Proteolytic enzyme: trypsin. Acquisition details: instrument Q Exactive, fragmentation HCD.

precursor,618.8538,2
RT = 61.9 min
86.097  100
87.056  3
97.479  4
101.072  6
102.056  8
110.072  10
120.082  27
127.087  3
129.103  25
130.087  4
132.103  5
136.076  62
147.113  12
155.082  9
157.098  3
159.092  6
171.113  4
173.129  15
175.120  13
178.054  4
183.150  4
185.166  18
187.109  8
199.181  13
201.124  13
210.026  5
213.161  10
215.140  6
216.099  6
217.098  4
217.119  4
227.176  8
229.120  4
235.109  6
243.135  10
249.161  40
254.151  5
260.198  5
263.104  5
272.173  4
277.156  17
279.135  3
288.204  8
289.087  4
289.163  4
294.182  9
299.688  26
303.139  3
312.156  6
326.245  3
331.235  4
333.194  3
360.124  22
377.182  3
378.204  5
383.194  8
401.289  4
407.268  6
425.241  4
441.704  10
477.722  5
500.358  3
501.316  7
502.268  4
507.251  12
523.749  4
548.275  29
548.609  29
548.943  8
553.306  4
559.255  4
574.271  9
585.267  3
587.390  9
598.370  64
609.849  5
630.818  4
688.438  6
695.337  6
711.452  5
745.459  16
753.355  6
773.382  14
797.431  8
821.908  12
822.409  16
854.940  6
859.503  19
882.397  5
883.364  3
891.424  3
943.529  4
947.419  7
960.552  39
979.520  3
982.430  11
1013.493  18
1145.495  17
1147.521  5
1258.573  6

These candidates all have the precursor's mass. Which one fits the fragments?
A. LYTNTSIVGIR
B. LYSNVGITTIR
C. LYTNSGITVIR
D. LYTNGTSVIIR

Answer: D
Ion types: b and y; matched: 7 for A, 4 for B, 7 for C and 11 for D.

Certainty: 99%
Explained peaks: 175.120 [y1] | 288.204 [y2] | 401.289 [y3] | 500.358 [y4] | 587.390 [y5] | 688.438 [y6] | 745.459 [y7] | 859.503 [y8] | 960.552 [y9] | 277.156 [b2] | 378.204 [b3] | 943.529 [y9-NH3] | 553.306 [y10-H2O(2+)] | 249.161 [a2] | 609.849 [p-H2O(2+)] | 326.245 [internal VII] | 86.097 [Imm-L/I] | 87.056 [Imm-N] | 136.076 [Imm-Y]